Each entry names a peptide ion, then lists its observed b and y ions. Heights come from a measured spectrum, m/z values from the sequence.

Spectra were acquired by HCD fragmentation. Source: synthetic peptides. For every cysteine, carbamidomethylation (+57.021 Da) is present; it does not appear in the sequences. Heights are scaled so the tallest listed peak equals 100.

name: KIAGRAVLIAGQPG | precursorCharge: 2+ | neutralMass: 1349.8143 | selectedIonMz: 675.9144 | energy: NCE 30
173.092,100 [y2]
242.186,2 [b2]
301.151,1 [y3]
405.271,4 [b8++]
429.209,2 [y5]
461.813,9 [b9++]
497.332,10 [b10++]
525.843,6 [b11++]
526.346,3 [b5]
589.872,37 [b12++]
638.398,2 [b13++]
696.452,4 [b7]
809.536,7 [b8]
922.620,14 [b9]
993.657,10 [b10]
1050.678,11 [b11]
1109.643,4 [y12]
1178.737,52 [b12]
1222.727,2 [y13]
$$$$

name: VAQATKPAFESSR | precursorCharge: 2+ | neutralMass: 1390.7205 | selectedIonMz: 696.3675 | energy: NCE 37
171.113,9 [b2]
175.119,5 [y1]
262.151,1 [y2]
299.171,19 [b3]
300.179,2 [b6++]
349.183,8 [y3]
370.208,5 [b4]
397.196,2 [y7++]
461.243,2 [y8++]
471.256,1 [b5]
478.226,2 [y4]
547.285,2 [y10++]
611.315,1 [y11++]
625.294,4 [y5]
646.833,4 [y12++]
696.331,10 [y6]
793.384,100 [y7]
921.479,16 [y8]
1022.527,22 [y9]
1093.564,18 [y10]
1221.622,4 [y11]
1292.659,1 [y12]
$$$$

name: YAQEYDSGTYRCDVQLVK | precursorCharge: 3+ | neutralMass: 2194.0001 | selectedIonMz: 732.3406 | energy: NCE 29
147.113,32 [y1]
235.108,45 [b2]
246.181,23 [y2]
359.265,12 [y3]
363.166,23 [b3]
487.324,6 [y4]
492.209,14 [b4]
586.392,22 [y5]
590.811,5 [y9++]
641.335,6 [y10++]
669.845,16 [y11++]
713.361,80 [y12++]
770.875,57 [y13++]
852.406,93 [y14++]
861.450,2 [y7]
916.928,100 [y15++]
980.957,58 [y16++]
1016.476,51 [y17++]
$$$$

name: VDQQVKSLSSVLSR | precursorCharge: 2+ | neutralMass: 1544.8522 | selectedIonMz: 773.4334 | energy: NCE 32
175.119,9 [y1]
215.103,6 [b2]
262.151,7 [y2]
343.161,21 [b3]
375.235,7 [y3]
471.220,42 [b4]
474.303,2 [y4]
488.793,7 [y9++]
538.327,1 [y10++]
561.336,10 [y5]
570.288,18 [b5]
602.356,7 [y11++]
648.367,28 [y6]
666.386,38 [y12++]
723.899,26 [y13++]
761.452,26 [y7]
785.415,7 [b7]
848.484,91 [y8]
898.499,2 [b8]
976.579,100 [y9]
1075.647,43 [y10]
1203.706,14 [y11]
$$$$

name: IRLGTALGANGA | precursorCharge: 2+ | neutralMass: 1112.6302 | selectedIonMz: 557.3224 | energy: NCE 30
147.076,19 [y2]
261.119,30 [y3]
332.156,2 [y4]
383.277,7 [b3]
389.178,8 [y5]
391.748,8 [b8++]
427.266,11 [b9++]
484.288,9 [b10++]
500.780,9 [y11++]
502.262,5 [y6]
512.799,47 [b11++]
541.346,9 [b5]
612.383,40 [b6]
725.467,86 [b7]
782.488,71 [b8]
853.525,100 [b9]
967.568,21 [b10]
1000.553,4 [y11]
$$$$

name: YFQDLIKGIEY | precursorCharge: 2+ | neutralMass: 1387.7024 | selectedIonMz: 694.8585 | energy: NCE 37
182.081,100 [y1]
311.139,43 [b2]
439.198,14 [b3]
554.225,28 [b4]
609.324,82 [y5]
667.309,12 [b5]
722.408,16 [y6]
780.393,3 [b6]
835.492,7 [y7]
950.519,9 [y8]
965.509,15 [b8]
1078.593,6 [b9]
$$$$

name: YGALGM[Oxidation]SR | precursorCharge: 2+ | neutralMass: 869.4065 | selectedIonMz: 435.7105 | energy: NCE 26
175.119,2 [y1]
221.092,81 [b2]
262.151,4 [y2]
290.150,8 [y5++]
292.129,63 [b3]
325.668,5 [y6++]
354.179,1 [y7++]
405.213,3 [b4]
409.186,4 [y3]
466.208,100 [y4]
579.292,63 [y5]
650.329,48 [y6]
707.350,92 [y7]
$$$$